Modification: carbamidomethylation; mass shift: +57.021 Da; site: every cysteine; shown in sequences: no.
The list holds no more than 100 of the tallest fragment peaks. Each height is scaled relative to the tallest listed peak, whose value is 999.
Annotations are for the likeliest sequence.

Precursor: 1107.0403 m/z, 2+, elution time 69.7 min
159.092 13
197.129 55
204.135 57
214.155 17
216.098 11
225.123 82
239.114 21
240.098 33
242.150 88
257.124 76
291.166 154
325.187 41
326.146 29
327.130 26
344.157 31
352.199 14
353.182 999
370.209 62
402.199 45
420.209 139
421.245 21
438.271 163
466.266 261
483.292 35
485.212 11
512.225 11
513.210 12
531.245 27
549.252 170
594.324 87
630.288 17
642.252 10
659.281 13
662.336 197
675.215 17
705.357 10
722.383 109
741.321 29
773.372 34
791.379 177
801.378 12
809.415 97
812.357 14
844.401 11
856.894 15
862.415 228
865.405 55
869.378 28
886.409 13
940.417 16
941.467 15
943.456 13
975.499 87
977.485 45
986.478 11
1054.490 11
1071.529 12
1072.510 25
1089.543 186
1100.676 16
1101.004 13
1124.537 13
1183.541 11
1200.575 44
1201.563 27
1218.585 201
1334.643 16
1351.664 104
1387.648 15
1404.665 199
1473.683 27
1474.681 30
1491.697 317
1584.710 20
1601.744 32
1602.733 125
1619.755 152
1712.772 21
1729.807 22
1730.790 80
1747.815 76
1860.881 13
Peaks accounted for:
353.182 b3
1491.697 y13
466.266 b4
862.415 y8
1218.585 y11
1404.665 y12
662.336 y6
1089.543 y10
791.379 y7
549.252 y5
438.271 a4
291.166 y3
1619.755 y14
420.209 y4
1602.733 y14-17
722.383 b6
1351.664 b11
809.415 b7
242.150 LQ internal
975.499 y9
594.324 b5
225.123 b2
1730.790 y15-17
257.124 QQ internal
1747.815 y15
370.209 QIQ internal
204.135 y2
865.405 y15-18^2+
197.129 a2
402.199 y4-18
977.485 b8-18
1200.575 y11-18
325.187 a3
483.292 LQIQ internal
773.372 y7-18
1601.744 y14-18
344.157 QQS internal
1474.681 y13-17
326.146 QQS-18 internal
1473.683 y13-18
531.245 y5-18
1201.563 y11-17
1072.510 y10-17
1729.807 y15-18
214.155 LQ-28 internal
1334.643 b11-17
1387.648 y12-17
159.092 immonium W
1124.537 b9
801.378 y14-18^2+
1071.529 y10-18
844.401 y8-18
216.098 QS internal
705.357 b6-17
Matches:
#1 (-17.03)-QLQIQQSWENLAELEESGK - 0.99
Modified residues: cyclisation to pyroglutamate on the N-terminus | Error: +0.6 ppm | Matched intensity: 92% | Bonds covered: 16 of 18 | Neutral mass: 2212.066 Da | Order taken from the database: Q1-L2, G18-K19

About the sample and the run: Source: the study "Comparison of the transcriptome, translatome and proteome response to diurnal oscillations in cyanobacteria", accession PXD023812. Taxonomy: Synechocystis sp. PCC 6803 substr. GT-I. The sample: strain: PCC 6803 substrain GT-I; material: cells; medium: BG-11; setting: turbidostat photobioreactor, artificial day-night light regime, 7% CO2. The proteins were cleaved with trypsin. The instrument was Q Exactive HF, and the fragmentation method was HCD.